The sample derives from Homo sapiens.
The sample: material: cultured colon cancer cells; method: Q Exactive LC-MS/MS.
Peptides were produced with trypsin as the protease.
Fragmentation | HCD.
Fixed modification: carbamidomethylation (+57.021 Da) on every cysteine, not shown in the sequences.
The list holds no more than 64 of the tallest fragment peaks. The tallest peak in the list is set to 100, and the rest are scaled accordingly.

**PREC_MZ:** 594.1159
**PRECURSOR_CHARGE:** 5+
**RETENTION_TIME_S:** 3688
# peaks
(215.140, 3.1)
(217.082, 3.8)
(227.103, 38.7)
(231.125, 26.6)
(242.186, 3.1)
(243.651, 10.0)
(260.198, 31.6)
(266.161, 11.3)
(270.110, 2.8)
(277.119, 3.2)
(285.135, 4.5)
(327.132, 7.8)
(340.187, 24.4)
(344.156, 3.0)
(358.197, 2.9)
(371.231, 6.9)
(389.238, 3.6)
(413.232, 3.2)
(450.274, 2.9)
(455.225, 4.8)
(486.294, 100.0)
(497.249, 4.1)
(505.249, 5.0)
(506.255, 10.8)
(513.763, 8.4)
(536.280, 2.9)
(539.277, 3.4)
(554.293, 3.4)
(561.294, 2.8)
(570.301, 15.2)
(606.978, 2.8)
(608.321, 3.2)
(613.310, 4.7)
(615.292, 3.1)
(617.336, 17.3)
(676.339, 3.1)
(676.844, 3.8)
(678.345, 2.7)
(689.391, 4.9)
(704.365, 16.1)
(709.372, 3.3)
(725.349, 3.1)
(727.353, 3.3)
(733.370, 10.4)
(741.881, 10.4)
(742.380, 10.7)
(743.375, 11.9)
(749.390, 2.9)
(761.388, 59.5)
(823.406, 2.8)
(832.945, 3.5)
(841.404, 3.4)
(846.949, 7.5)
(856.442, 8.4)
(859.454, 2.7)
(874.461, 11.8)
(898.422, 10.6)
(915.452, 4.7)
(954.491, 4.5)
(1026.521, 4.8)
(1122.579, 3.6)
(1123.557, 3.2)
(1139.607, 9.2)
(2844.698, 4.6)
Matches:
- KHFEANNGKLPDNKVIASELGSMPELK	very strong, 99%
Modifications: none
Chemical formula: C130H212N36O41S
Protein's organism: Homo sapiens
Labelled peaks:
* 217.08 = internal SE
* 227.10 = internal PE
* 242.19 = y2-H2O
* 243.65 = y4^2+
* 260.20 = y2
* 266.16 = b2
* 277.12 = internal FE
* 285.14 = internal HF
* 327.13 = internal PDN
* 340.19 = internal PEL
* 371.23 = y3-H2O
* 389.24 = y3
* 413.23 = b3
* 455.23 = internal PDNK
* 486.29 = y4
* 505.25 = b9-NH3^2+
* 513.76 = b9^2+
* 554.29 = internal PDNKV
* 561.29 = b10-H2O^2+
* 570.30 = b10^2+
* 613.31 = b5
* 617.34 = y5
* 676.34 = b12^2+
* 676.84 = b12^2+ isotope
* 704.37 = y6
* 727.35 = b6
* 733.37 = b13^2+
* 743.38 = y7-H2O
* 761.39 = y7
* 841.40 = b7
* 846.95 = b15^2+
* 874.46 = y8
* 898.42 = b8
* 1026.52 = b9
* 1122.58 = b10-NH3
* 1139.61 = b10